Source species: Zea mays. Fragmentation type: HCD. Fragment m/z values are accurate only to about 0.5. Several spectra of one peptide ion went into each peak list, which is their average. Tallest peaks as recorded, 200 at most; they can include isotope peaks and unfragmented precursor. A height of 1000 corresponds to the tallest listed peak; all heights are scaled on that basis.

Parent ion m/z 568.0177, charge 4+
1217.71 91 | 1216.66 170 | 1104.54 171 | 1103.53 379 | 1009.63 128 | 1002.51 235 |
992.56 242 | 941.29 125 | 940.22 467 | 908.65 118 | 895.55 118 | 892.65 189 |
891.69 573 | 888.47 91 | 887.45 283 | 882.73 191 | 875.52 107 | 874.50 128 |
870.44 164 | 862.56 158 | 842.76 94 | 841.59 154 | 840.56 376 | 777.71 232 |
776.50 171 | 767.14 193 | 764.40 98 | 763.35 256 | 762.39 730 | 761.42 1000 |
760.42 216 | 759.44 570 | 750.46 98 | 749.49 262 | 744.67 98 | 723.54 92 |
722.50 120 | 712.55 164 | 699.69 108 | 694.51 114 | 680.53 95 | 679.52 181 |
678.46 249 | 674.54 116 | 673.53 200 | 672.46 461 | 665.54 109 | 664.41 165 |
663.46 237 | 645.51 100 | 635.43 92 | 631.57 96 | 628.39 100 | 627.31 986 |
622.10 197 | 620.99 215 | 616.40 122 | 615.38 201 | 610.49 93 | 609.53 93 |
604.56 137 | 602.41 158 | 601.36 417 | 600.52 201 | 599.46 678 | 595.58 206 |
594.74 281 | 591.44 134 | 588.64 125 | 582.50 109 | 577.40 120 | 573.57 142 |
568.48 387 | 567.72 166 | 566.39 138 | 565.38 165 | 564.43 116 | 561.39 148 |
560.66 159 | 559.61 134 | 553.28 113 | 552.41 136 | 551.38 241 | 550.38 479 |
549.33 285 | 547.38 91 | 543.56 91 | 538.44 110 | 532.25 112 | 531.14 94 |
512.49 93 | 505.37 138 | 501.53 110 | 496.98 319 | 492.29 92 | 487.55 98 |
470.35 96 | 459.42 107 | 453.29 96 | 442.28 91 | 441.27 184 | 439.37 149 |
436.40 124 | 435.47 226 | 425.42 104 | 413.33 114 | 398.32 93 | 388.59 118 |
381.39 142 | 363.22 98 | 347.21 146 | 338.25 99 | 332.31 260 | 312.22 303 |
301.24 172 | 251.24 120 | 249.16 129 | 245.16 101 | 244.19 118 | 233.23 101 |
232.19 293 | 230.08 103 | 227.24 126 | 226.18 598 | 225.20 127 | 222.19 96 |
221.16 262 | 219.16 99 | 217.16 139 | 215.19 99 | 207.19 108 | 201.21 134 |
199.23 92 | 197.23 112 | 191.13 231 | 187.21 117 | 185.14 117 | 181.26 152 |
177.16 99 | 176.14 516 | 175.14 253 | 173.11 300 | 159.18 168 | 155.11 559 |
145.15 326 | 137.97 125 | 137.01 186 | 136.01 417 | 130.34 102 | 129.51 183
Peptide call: ATAFPPMSHLLTDQSAC(cam)EHR
Confidence: 0.99
Residues the ladder does not order: A1-T2, P6-L10
Fragment assignments: {"627.31": "y16(3+)", "226.18": "b3-18", "891.69": "y15(2+)", "759.44": "y6", "155.11": "b2-18", "940.22": "y16(2+)", "672.46": "y5", "601.36": "y4", "1103.53": "y9", "145.15": "a2", "312.22": "y2", "173.11": "b2", "887.45": "y7", "175.14": "y1", "1002.51": "y8", "760.42": "y6 13C", "673.53": "y5 13C", "441.27": "y3", "1104.54": "y9 13C", "1216.66": "y10", "870.44": "y7-17", "602.41": "y4 13C", "244.19": "b3", "470.35": "b5-18", "1217.71": "y10 13C", "888.47": "y7 13C"}